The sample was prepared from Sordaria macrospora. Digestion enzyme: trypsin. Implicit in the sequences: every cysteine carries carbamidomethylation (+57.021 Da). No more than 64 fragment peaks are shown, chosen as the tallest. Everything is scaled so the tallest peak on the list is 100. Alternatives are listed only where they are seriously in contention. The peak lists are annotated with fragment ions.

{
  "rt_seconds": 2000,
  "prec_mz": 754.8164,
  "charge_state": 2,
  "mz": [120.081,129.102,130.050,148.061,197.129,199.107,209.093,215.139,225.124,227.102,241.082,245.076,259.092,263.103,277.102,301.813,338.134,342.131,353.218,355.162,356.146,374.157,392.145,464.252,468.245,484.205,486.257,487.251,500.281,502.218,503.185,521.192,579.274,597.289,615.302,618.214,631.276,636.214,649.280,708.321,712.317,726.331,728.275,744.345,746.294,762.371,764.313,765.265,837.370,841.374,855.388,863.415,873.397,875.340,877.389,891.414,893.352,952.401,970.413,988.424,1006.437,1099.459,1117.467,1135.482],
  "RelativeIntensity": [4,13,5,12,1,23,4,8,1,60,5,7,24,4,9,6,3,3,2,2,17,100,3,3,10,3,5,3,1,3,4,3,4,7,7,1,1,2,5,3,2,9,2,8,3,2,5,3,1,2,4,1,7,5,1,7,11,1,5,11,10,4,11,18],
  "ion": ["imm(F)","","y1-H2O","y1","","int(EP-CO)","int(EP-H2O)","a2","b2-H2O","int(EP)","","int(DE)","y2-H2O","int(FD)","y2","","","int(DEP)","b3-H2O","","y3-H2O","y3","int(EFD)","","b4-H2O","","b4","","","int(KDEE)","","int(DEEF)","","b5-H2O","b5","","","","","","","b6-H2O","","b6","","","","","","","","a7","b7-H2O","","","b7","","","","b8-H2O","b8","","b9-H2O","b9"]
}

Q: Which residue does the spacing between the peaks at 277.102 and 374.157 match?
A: The gap comes to 97.055. The residue that fits is proline (P), residue mass 97.053.

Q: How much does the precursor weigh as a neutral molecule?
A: 1507.618 Da. Working: subtract the proton mass 1.00728 from the m/z, then multiply by 2.

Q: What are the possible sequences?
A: ELKDEEFDEPEE 99%

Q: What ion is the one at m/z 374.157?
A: That's y3 at m/z 374.157, in other words the last 3 residues (PEE), charge 1+.

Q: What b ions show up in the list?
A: b4, b5, b6, b7, b8 and b9.

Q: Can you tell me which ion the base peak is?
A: The ion at m/z 374.157 is y3, corresponding to the last 3 residues (PEE), charge 1+.